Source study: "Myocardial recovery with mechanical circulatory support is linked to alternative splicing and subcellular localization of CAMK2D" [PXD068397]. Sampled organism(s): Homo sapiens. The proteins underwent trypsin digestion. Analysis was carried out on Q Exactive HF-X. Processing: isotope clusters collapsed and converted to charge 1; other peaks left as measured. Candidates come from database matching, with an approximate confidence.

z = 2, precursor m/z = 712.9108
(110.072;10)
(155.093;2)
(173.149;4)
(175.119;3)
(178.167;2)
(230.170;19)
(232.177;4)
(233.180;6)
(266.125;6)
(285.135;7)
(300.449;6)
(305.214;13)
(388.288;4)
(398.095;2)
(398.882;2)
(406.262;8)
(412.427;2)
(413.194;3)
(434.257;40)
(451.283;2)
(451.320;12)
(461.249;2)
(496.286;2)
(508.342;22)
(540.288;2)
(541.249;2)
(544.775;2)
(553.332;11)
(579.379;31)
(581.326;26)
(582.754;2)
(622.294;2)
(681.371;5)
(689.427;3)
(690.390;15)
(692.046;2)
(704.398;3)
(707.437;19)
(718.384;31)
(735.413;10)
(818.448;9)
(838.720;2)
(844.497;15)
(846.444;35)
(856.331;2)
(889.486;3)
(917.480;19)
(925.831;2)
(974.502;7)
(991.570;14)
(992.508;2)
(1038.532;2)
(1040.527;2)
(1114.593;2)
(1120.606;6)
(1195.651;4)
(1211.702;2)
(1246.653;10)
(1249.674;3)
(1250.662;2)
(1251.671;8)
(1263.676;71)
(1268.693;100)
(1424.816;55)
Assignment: (tmtpro)-EFHQAGK(tmtpro), 99%
PTMs: a TMTpro tag on the N-terminus and a TMTpro tag on K7; Chemical formula: C52[13C]14H103N13[15N]4O17; Monoisotopic mass: 1423.8069 Da; Matched intensity: 58%; Bonds covered: 6 of 6; From protein: Glutamine amidotransferase-like class 1 domain-containing protein 3, mitochondrial (GATD3, P0DPI2); Taxon: Homo sapiens; Observed mass: 1423.807 Da; Stretches of unproven order: none
Assigned peaks: H immonium (110.072), int HQ (266.125), int FH (285.135), cleaved tag (305.214), a1 (406.262), int FHQ (413.194), b1 (434.257), y1 (451.320), y6 2+ (496.286), y2 (508.342), a2 (553.332), y3 (579.379), b2 (581.326), y4-H2O (689.427), a3 (690.390), precursor-NH3 2+ (704.398), y4 (707.437), b3 (718.384), a4 (818.448), y5 (844.497), b4 (846.444), a5 (889.486), b5 (917.480), b6 (974.502), y6 (991.570), precursor (1424.816)